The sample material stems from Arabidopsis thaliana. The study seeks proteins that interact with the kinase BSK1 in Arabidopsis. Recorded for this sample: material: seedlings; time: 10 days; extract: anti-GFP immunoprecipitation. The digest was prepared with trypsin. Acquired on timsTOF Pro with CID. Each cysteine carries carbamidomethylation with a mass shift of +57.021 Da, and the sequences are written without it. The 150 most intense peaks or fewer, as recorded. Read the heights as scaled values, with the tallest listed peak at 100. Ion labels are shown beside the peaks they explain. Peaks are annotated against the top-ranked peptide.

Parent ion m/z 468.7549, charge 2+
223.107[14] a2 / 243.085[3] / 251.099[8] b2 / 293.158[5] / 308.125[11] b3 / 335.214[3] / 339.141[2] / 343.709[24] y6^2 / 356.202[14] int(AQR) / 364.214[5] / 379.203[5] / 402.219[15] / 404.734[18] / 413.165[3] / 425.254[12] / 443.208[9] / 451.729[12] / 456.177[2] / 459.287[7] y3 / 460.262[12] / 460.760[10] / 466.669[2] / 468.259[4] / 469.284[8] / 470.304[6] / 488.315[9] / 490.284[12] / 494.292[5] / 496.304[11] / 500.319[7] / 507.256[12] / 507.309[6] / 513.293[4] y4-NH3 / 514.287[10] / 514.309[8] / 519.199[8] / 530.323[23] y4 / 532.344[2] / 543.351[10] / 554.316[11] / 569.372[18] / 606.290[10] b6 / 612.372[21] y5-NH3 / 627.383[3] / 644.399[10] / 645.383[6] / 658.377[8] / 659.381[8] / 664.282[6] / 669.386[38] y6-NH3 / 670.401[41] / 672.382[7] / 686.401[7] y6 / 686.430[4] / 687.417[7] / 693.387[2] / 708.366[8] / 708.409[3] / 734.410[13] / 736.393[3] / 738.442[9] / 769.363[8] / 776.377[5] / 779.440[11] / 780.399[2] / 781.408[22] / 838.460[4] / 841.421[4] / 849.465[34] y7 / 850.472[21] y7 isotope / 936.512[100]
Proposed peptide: SYGVAQRR
How sure: 98%
PTMs: none | Elemental formula: C39H65N15O12 | Matched intensity: 30% | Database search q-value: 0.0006 | Order taken from the database: none